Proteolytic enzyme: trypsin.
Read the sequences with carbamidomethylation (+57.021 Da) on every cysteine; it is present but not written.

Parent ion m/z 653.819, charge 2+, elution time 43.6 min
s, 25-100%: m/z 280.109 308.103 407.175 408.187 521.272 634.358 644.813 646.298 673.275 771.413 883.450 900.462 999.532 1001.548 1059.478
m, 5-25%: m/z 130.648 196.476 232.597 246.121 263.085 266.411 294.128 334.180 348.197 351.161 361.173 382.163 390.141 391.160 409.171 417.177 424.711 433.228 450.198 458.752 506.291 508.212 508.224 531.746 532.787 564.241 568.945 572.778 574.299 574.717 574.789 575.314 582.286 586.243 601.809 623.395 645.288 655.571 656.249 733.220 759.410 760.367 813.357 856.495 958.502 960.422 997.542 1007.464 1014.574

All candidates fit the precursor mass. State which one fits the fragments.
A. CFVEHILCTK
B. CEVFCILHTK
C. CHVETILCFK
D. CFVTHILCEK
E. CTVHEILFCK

CFVEHILCTK, option A.

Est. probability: 99%
Peak annotations: a_2 (280.109), y_7 (900.462), y_8 (999.532), y_4 (521.272), b_2 (308.103), b_5 (673.275), y_5 (634.358), y_6 (771.413), b_3 (407.175), y_3 (408.187), precursor-H2O^2 (644.813), b_8 (1059.478), y_7-NH3 (883.450), y_3-NH3 (391.160)